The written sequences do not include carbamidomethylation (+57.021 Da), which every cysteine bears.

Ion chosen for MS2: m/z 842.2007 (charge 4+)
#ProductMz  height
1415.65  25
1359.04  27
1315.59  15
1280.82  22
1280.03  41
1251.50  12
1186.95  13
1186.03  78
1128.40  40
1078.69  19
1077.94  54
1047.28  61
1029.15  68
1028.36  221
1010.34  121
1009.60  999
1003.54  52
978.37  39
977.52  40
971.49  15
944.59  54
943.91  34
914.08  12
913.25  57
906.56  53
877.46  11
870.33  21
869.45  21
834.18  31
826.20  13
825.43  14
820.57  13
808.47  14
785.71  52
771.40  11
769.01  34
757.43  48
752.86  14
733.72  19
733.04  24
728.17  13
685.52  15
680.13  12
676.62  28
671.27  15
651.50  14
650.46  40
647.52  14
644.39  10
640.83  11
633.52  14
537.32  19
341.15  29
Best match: LNIPVISAGMDTVTESAMAIAMARQGGLGIIHK - almost certain, 99%
Formula: C145H249N41O44S3 | Precursor mass error: +2.0 ppm | Matched intensity: 58% | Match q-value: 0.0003 | Neutral mass: 3364.774 Da
Assignments: b3 (341.15), b6 (650.46), b6 M+1 (651.50), y13++ (676.62), y14++ (733.04), y16++ (834.18), y17++ (869.45), y18++ (913.25), y28+++ (943.91), y19++ (977.52), y30+++ (1009.60), y20++ (1028.36), y22++ (1128.40), y27++ (1359.04)

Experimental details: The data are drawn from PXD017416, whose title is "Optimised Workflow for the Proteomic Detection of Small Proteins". This one is from Bacillus subtilis subsp. subtilis str. 168. The sample: strain: 168 trp+; material: cells; extract: Lys-C digest; method: LTQ Orbitrap Elite, CID. Precursor fragmentation: CID. Fragment tolerance: 0.5 m/z.